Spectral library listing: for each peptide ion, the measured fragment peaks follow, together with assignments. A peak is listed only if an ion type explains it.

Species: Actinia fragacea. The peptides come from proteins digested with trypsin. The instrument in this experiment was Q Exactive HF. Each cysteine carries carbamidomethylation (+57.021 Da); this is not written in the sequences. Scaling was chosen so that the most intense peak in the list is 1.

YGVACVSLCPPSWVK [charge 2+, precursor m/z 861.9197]
129.1019|0.17 y1-H2O
130.0863|0.08 y1-NH3
133.0429|0.09 imm(C(cam))
136.0755|0.25 imm(Y)
147.1125|0.12 y1
157.0966|0.06 internal GV
159.0912|0.10 imm(W)
171.1122|0.12 internal VA
173.1283|0.09 internal SL-CO
201.1237|0.13 internal SL
221.0916|0.23 b2
228.1340|0.10 internal GVA
232.0746|0.09 internal AC
246.1809|0.06 y2
320.1595|0.26 b3
331.1428|0.10 internal VAC
391.1967|0.09 b4
460.2198|0.07 internal CVSL
551.2258|0.07 b5
567.2899|0.10 internal PPSWV
616.3414|0.10 y5
695.3842|0.06 y6-H2O
713.3962|1.00 y6
856.3994|0.06 y7-NH3
873.4264|0.31 y7
986.5124|0.14 y8
1073.5424|0.69 y9
1172.6113|0.24 y10
1332.6438|0.23 y11
1403.6772|0.18 y12
Probability correct: 0.99

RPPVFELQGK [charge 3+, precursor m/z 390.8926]
101.0711|0.10 imm(Q)
102.0548|0.07 imm(E)
120.0806|1.00 imm(F)
129.1018|0.44 y1-H2O
130.0859|0.32 y1-NH3
147.1122|0.80 y1
176.1096|0.07 b3 2+
197.1277|0.06 internal PV
204.1336|0.13 y2
217.1328|0.41 b4-NH3 2+
242.1487|0.05 internal LQ
249.1230|0.09 internal FE-CO
254.1601|0.44 b2
277.1178|0.13 internal FE
294.1797|0.36 internal PPV
314.1812|0.11 y3-H2O
315.1650|0.13 y3-NH3
332.1914|0.09 y3
422.2855|0.31 a4
445.2749|0.19 y4
450.2804|0.47 b4
556.3058|0.09 y5-H2O
574.3165|0.16 y5
597.3467|0.06 b5
721.3828|0.10 y6
Probability correct: 0.99

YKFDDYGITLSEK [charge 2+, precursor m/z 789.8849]
120.0808|0.16 imm(F)
129.1020|1.00 y1-H2O
130.0859|0.07 y1-NH3
136.0753|0.18 imm(Y)
147.1124|0.15 y1
292.1641|0.21 b2
363.1858|0.10 y3
439.2330|0.06 b3
577.3212|0.13 y5
708.3519|0.09 y12 2+
747.4189|0.12 y7
892.4752|0.08 y8-H2O
893.4774|0.09 y8-H2O isotope
910.4804|0.11 y8
1025.5038|0.10 y9
1140.5458|0.20 y10
1287.6067|0.44 y11
Probability correct: 0.99

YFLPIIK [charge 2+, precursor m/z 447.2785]
120.0807|0.65 imm(F)
129.1019|0.11 y1-H2O
130.0860|0.05 y1-NH3
136.0753|1.00 imm(Y)
147.1125|0.12 y1
260.1962|0.20 y2
283.1433|0.39 a2
311.1375|0.09 b2
324.2277|0.17 internal LPI
373.2780|0.03 y3
470.3320|0.30 y4
471.2967|0.03 internal FLPI
583.4156|0.20 y5
730.4791|0.11 y6
Probability correct: 0.99